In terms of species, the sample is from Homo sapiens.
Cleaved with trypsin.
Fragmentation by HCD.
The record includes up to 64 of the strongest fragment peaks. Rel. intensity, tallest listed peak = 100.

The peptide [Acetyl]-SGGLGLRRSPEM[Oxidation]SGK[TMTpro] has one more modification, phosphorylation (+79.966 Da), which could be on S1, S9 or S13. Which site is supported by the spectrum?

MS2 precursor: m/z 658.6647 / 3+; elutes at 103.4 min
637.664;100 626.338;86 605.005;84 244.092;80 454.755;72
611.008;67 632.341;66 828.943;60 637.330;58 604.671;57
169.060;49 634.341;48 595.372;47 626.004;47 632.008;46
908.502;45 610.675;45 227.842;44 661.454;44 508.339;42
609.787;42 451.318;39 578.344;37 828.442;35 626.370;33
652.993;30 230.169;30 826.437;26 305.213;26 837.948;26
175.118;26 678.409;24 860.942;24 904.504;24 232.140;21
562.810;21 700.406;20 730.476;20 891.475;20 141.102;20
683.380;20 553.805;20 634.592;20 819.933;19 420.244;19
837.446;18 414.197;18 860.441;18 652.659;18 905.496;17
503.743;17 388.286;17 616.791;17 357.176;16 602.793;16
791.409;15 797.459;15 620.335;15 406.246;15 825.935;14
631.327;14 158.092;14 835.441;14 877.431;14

The modification lies on S9, hence [Acetyl]-SGGLGLRRS[Phospho]PEM[Oxidation]SGK[TMTpro]. Looking at b9++ at 503.743, y3 at 595.372 and b11++ at 616.791, the match is with S9, not with S13. Compatible with b3 at 244.092, b8++ at 420.244 and b7 at 683.380: S9. Not compatible: S1.

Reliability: 0.99
Fragment matches: 637.664 parent-CH4SO+++ 13C, 626.338 parent-H3PO4+++ 13C, 244.092 b3, 454.755 b9-H3PO4++, 637.330 parent-CH4SO+++, 169.060 b2-H2O, 595.372 y3, 626.004 parent-H3PO4+++, 908.502 b9-H3PO4, 508.339 y2, 451.318 y1, 578.344 y3-NH3, 652.993 parent-NH3+++, 305.213 whole tag, 678.409 y4-CH4SO, 904.504 y6-CH4SO, 683.380 b7, 420.244 b8++, 414.197 b5, 652.659 parent-H2O+++, 503.743 b9++, 616.791 b11++, 357.176 b4